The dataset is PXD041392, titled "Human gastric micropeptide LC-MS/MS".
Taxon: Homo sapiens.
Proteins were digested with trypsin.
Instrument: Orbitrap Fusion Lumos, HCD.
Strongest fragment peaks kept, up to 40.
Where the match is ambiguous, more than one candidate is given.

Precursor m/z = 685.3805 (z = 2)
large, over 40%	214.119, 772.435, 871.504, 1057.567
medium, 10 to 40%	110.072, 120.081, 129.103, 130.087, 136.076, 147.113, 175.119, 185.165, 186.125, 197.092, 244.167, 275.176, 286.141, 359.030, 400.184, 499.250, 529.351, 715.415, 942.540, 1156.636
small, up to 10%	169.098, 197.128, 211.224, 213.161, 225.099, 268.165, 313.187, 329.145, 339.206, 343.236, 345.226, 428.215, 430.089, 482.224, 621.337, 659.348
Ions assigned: 345.226 y3 +GRL | 529.351 y5 +AL | 715.415 y7 +GE | 772.435 y8 +G | 871.504 y9 +V | 942.540 y10 +A | 1057.567 y11 +D | 1156.636 y12 +V | 214.119 b2 +VN | 313.187 b3 +V | 428.215 b4 +D | 499.250 b5 +A | 197.092 b2-NH3 | 482.224 b5-NH3 | 186.125 a2 | 286.141 int. VDA | 329.145 int. NVD | 400.184 int. NVDA
Candidate sequences:
1. VNVDAVGGEALGRL: secure
Elemental formula: C58H100N18O20
Calculated mass: 1368.7361 Da
Error: +7.5 ppm
Intensity explained: 64%
Protein: Hemoglobin subunit delta (HBD, P02042)
Species: Homo sapiens
Cleavage: one end was not made by the enzyme